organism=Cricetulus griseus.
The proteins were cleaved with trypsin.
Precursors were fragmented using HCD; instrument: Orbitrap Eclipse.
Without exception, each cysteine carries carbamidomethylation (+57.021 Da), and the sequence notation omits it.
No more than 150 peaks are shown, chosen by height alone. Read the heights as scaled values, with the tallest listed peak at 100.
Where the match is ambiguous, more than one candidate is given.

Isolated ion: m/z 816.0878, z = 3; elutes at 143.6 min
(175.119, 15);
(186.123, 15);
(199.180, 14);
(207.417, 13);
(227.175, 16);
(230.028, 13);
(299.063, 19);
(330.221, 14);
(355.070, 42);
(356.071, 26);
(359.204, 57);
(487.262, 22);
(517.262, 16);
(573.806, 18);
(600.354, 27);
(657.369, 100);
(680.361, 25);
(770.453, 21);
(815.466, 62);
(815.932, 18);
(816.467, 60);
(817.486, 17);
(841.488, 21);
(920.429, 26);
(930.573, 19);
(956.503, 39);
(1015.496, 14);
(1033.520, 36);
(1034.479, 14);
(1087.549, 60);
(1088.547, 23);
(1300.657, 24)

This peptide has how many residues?
Residues: 22.

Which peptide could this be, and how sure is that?
QLATDIDYLINVMDALGLQPSR (99%)

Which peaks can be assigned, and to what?
- y6, 657.37
- y10, 1087.55
- y3, 359.20
- b9, 1033.52
- b8, 920.43
- y12, 1300.66
- y10 13C, 1088.55
- y4, 487.26
- y8, 841.49
- y7, 770.45
- LI internal, 227.18
- y1, 175.12
- LI-CO internal, 199.18

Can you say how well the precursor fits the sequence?
Error -6.4 ppm vs. calculated m/z 816.0931.

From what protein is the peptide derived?
Conserved oligomeric Golgi complex subunit 7 (Cog7, A0A8C2N0L6), residues 710 to 731; the same sequence is also encoded elsewhere (other genes: 1).

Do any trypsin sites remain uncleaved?
Zero.